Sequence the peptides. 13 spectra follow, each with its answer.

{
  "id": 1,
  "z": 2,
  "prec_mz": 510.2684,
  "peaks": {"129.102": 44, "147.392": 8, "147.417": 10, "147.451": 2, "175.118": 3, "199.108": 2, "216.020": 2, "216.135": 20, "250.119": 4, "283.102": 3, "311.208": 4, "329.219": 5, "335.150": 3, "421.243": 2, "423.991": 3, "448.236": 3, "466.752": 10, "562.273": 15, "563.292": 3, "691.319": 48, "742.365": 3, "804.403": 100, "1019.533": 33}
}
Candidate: SKLENLC(cam)R (high)
Precursor error: -0.7 ppm; Matched intensity: 75%; Bond coverage: 7 of 7; Stretches of unproven order: none
Annotated peaks: y1 (175.118), y2 (335.150), y3 (448.236), y4 (562.273), y5 (691.319), y6 (804.403), y7 2+ (466.752), b2 (216.135), b3 (329.219), b2-NH3 (199.108), b3-H2O (311.208), precursor (1019.533)

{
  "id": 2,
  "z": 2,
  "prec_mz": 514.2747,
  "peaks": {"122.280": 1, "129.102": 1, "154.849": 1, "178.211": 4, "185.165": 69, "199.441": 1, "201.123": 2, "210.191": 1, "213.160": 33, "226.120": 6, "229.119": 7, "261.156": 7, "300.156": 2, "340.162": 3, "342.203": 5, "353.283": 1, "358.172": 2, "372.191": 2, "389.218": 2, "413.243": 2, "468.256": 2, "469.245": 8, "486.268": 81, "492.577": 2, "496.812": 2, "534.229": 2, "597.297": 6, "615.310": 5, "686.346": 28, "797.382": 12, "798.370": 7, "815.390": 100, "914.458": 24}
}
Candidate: IVEAEPQNK (high)
Precursor error: +0.3 ppm; Matched intensity: 96%; Bond coverage: 7 of 8; Source protein: peptidylprolyl isomerase (LOC113493388, A0A7E5VFS7); Stretches of unproven order: N8-K9
Annotated peaks: y2 (261.156), y3 (389.218), y4 (486.268), y5 (615.310), y6 (686.346), y7 (815.390), y8 (914.458), b2 (213.160), b3 (342.203), b4 (413.243), y1-H2O (129.102), y3-NH3 (372.191), y4-H2O (468.256), y4-NH3 (469.245), y5-H2O (597.297), y7-H2O (797.382), y7-NH3 (798.370), a2 (185.165), int VE-CO (201.123), int PQ (226.120), int VE (229.119), int VEA (300.156), int PQN (340.162)

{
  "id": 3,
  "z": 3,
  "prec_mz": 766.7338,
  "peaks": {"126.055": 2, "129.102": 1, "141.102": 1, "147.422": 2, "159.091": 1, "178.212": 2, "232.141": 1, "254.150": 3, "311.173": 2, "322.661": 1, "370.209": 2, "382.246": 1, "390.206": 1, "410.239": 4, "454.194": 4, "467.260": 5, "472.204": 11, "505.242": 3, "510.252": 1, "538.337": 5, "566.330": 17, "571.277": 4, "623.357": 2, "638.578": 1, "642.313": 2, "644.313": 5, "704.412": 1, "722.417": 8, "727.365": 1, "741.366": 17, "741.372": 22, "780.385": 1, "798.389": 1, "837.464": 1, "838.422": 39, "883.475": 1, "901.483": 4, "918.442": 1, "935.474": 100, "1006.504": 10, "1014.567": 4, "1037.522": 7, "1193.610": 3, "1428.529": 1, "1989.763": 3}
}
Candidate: GVPVGGVGVPTGTDVAPPPPWEGR (high)
Precursor error: -0.4 ppm; Matched intensity: 77%; Bond coverage: 13 of 23; Stretches of unproven order: G1-P3, V4-G5, P10-D14, P20-E22, G23-R24
Annotated peaks: y2 (232.141), y5 (644.313), y5 2+ (322.661), y6 (741.366), y7 (838.422), y8 (935.474), y9 (1006.504), b3 (254.150), b5 (410.239), b6 (467.260), b7 (566.330), b8 (623.357), b9 (722.417), b14 (1193.610), y8-NH3 (918.442), y15-NH3 2+ (780.385), b9-H2O (704.412), a2 (129.102), a5 (382.246), a7 (538.337), int PVGG (311.173), int PTGTD (472.204), W immonium (159.091)

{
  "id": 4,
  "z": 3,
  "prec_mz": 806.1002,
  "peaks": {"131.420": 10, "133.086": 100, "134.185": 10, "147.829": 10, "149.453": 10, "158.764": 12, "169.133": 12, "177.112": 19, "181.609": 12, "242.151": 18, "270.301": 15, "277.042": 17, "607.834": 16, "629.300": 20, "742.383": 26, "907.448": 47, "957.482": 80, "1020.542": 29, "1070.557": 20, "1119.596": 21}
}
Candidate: NRSEAALTNLQVVLEQFQLDK (fairly high)
Precursor error: +1.2 ppm; Matched intensity: 52%; Bond coverage: 7 of 20; Source protein: Thyroid receptor-interacting protein 11-like isoform X1 (LOC113505488, A0A7E5WV30); Stretches of unproven order: N1-A6, T8-N9, Q11-V12, E15-K21
Annotated peaks: y7 (907.448), y8 (1020.542), y9 (1119.596), b6 (629.300), b7 (742.383), b9 (957.482), b10 (1070.557), int LQ (242.151)

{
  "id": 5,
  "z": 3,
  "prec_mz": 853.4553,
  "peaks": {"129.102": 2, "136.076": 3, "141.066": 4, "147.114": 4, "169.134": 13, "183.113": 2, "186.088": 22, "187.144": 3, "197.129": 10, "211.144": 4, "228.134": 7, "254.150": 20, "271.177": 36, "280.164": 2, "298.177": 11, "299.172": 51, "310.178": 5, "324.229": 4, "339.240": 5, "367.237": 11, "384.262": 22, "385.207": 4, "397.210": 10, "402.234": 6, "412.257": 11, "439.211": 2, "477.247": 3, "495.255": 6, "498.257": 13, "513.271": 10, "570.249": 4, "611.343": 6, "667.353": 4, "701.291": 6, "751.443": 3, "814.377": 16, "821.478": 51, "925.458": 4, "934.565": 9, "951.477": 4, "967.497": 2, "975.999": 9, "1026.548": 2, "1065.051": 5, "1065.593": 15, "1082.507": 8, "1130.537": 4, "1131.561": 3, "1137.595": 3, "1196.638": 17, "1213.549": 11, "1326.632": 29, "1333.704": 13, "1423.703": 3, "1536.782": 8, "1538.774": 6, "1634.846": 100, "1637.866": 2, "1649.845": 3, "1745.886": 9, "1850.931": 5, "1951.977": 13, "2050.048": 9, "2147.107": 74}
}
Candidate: GGALLPVTSQPGFHMMIPLLTSYK (high)
Precursor error: +0.2 ppm; Matched intensity: 76%; Bond coverage: 17 of 23; Stretches of unproven order: G1-A3, S9-Q10, P11-F13, P18-L19
Annotated peaks: y1 (147.114), y2 (310.178), y3 (397.210), y4 (498.257), y5 (611.343), y7 (821.478), y8 (934.565), y9 (1065.593), y10 (1196.638), y11 (1333.704), y11 2+ (667.353), y14 (1634.846), y16 2+ (925.458), y17 2+ (975.999), y18 (2050.048), y19 (2147.107), b3 (186.088), b4 (299.172), b5 (412.257), y1-H2O (129.102), y7-H2O 2+ (402.234), y15-NH3 (1745.886), y17-NH3 2+ (967.497), y19-H2O 2+ (1065.051), a4 (271.177), a5 (384.262), int PV-CO (169.134), int PV (197.129), int LP (211.144), int PVT-H2O (280.164), int PVT (298.177), int LLP (324.229), int PVTS (385.207), int PGFH (439.211), int PVTSQ (513.271), int PGFHM (570.249), int PGFHMM (701.291), Y immonium (136.076)

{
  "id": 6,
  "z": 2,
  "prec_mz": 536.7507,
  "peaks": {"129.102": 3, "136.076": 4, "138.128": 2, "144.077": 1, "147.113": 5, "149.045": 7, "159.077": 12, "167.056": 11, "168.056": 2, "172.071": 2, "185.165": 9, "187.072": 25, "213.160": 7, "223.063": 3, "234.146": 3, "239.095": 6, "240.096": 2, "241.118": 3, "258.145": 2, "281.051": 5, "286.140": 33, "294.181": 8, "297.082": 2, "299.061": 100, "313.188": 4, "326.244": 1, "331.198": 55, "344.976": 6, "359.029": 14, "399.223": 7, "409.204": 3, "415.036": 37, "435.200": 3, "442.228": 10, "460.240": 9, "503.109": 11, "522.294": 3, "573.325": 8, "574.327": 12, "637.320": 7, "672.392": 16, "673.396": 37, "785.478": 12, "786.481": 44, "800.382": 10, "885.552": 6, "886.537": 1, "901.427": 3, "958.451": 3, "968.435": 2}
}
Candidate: NGTYDLDFK (fairly high)
Precursor error: -0.4 ppm; Matched intensity: 9%; Bond coverage: 8 of 8; Stretches of unproven order: none
Annotated peaks: y1 (147.113), y2 (294.181), y3 (409.204), y4 (522.294), y5 (637.320), y6 (800.382), y7 (901.427), y8 (958.451), b2 (172.071), y1-H2O (129.102), a2 (144.077), Y immonium (136.076)

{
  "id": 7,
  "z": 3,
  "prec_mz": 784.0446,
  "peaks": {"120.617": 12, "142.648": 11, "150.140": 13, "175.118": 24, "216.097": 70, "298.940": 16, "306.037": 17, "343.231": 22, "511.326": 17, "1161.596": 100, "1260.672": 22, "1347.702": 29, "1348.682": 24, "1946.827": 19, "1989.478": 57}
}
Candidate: SQENNESTISVSNC(cam)VTEKPVK (fairly high)
Precursor error: +0.1 ppm; Matched intensity: 53%; Bond coverage: 5 of 20; Source protein: Uncharacterized protein LOC113496067 (LOC113496067, A0A7E5VRR3); Stretches of unproven order: S1-Q2, E3-I9, S12-K18, P19-K21
Annotated peaks: y3 (343.231), y10 (1161.596), y11 (1260.672), y12 (1347.702), b2 (216.097)

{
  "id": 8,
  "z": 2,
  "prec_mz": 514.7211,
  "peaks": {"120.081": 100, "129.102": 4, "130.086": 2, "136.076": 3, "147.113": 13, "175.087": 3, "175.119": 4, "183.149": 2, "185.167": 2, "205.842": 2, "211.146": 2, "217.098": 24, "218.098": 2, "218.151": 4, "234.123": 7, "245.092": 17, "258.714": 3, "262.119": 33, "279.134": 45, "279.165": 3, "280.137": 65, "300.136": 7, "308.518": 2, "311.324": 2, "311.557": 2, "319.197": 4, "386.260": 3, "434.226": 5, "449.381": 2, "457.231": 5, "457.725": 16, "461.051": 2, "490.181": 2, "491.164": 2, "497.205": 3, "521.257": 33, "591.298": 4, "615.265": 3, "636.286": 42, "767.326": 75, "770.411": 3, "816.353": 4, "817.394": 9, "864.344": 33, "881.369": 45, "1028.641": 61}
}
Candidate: FNMDSDTAK (high)
Precursor error: -0.4 ppm; Matched intensity: 59%; Bond coverage: 8 of 8; Source protein: Telomere length and silencing protein 1 homolog (LOC113499926, A0A7E5W7X8); Stretches of unproven order: none
Annotated peaks: y1 (147.113), y2 (218.151), y3 (319.197), y4 (434.226), y5 (521.257), y6 (636.286), y7 (767.326), y8 (881.369), b2 (262.119), y1-H2O (129.102), y1-NH3 (130.086), y8-NH3 (864.344), b2-NH3 (245.092), b4-H2O (490.181), b4-NH3 (491.164), a2 (234.123), F immonium (120.081)

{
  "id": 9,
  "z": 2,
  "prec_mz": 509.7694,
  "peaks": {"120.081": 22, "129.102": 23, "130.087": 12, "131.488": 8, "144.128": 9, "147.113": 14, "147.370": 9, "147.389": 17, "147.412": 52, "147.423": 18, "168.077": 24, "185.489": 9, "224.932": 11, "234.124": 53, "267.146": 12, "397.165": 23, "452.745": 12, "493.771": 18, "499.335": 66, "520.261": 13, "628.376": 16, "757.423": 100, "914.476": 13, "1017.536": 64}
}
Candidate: NFEEPRVK (high)
Precursor error: -0.1 ppm; Matched intensity: 51%; Bond coverage: 5 of 7; Source protein: Protein disulfide-isomerase (LOC113501048, A0A7E5WAY7); Stretches of unproven order: P5-V7
Annotated peaks: y1 (147.113), y4 (499.335), y5 (628.376), y6 (757.423), y7 2+ (452.745), y1-H2O (129.102), y1-NH3 (130.087), a2 (234.124), F immonium (120.081)

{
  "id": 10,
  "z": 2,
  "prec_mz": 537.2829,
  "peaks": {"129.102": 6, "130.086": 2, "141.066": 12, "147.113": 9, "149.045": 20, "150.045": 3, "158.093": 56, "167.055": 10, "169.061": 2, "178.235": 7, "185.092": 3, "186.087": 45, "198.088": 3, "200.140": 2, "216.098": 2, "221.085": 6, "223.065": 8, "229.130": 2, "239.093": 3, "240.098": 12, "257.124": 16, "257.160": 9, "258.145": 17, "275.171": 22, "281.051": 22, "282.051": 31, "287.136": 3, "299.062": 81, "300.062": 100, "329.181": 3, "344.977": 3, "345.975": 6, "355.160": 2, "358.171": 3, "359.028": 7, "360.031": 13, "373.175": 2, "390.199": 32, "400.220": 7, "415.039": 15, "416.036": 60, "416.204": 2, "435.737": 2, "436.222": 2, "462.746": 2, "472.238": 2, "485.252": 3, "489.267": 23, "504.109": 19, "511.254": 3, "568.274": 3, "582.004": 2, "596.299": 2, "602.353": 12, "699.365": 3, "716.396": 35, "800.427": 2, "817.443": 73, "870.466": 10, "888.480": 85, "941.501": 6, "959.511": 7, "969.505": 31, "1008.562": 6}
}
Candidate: NAATNLVDQK (high)
Precursor error: -0.0 ppm; Matched intensity: 51%; Bond coverage: 9 of 9; Source protein: Probable ATP-dependent RNA helicase DDX52 (LOC113501635, A0A7E5WD11); Stretches of unproven order: none
Annotated peaks: y1 (147.113), y2 (275.171), y3 (390.199), y4 (489.267), y5 (602.353), y6 (716.396), y7 (817.443), y8 (888.480), y9 (959.511), b2 (186.087), b3 (257.124), b4 (358.171), y1-H2O (129.102), y1-NH3 (130.086), y2-H2O (257.160), y2-NH3 (258.145), y3-NH3 (373.175), y4-NH3 (472.238), y6-NH3 (699.365), y7-H2O 2+ (400.220), y8-H2O (870.466), y8-H2O 2+ (435.737), y9-H2O (941.501), b2-NH3 (169.061), b3-NH3 (240.098), b6-NH3 (568.274), a2 (158.093), a3 (229.130), int TN-H2O (198.088), int TN (216.098), int ATN (287.136), int TNL (329.181)

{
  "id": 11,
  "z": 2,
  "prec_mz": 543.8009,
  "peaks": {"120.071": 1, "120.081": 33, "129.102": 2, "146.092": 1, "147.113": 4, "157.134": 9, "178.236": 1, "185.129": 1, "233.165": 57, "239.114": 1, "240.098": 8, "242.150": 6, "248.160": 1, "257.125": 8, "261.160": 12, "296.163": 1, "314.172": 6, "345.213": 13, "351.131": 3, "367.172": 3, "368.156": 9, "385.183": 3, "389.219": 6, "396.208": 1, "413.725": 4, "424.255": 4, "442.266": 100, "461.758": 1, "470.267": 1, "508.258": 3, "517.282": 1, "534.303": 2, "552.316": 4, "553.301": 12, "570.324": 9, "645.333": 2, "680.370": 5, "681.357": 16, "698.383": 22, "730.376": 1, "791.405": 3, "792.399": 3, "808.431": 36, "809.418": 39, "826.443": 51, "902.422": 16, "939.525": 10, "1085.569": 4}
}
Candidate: FLQQQPPTK (high)
Precursor error: +0.3 ppm; Matched intensity: 86%; Bond coverage: 8 of 8; Stretches of unproven order: none
Annotated peaks: y1 (147.113), y2 (248.160), y3 (345.213), y4 (442.266), y5 (570.324), y6 (698.383), y7 (826.443), y7 2+ (413.725), y8 (939.525), y8 2+ (470.267), b2 (261.160), b3 (389.219), b4 (517.282), b5 (645.333), y1-H2O (129.102), y4-H2O (424.255), y5-H2O (552.316), y5-NH3 (553.301), y6-H2O (680.370), y6-NH3 (681.357), y7-H2O (808.431), y7-NH3 (809.418), y8-NH3 2+ (461.758), a2 (233.165), int LQ (242.150), int QQ (257.125), int PPT (296.163), int QQQ (385.183), F immonium (120.081)

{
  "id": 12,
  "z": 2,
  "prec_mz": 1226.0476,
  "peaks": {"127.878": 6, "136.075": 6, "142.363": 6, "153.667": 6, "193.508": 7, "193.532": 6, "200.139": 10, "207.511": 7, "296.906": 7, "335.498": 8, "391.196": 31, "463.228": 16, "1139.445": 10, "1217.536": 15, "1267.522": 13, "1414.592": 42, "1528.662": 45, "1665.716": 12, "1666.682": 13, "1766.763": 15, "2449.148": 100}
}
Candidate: NLYFFTHNFKEEESSDSNSR (fairly high)
Precursor error: +1.3 ppm; Matched intensity: 56%; Bond coverage: 8 of 19; Source protein: NFX1-type zinc finger-containing protein 1-like (LOC113498514, A0A7E5W1E6); Stretches of unproven order: N1-Y3, E11-D16, S17-R20
Annotated peaks: y4 (463.228), y10 (1139.445), y11 (1267.522), y12 (1414.592), y13 (1528.662), y14 (1665.716), y15 (1766.763), b3 (391.196), a2 (200.139), precursor-NH3 2+ (1217.536), Y immonium (136.075)

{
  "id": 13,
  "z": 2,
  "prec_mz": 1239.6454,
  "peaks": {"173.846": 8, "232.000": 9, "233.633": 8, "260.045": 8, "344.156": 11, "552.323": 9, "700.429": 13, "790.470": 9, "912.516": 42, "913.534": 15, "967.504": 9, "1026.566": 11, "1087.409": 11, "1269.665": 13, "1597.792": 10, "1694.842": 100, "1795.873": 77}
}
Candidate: LLNTQITPAEQNENPDAAIQAVK (fairly high)
Precursor error: +0.0 ppm; Matched intensity: 79%; Bond coverage: 7 of 22; Stretches of unproven order: L1-I6, A9-Q11, N12-E13, P15-D16, A17-K23
Annotated peaks: y7 (700.429), y9 (912.516), y10 (1026.566), y12 (1269.665), y15 (1597.792), y16 (1694.842), y17 (1795.873), b5-H2O (552.323), int NTQ (344.156)

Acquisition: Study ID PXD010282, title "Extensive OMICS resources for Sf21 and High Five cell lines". Species listed for the study: Spodoptera frugiperda and Trichoplusia ni. Enzyme: trypsin. Processing: isotope clusters collapsed and converted to charge 1; other peaks left as measured.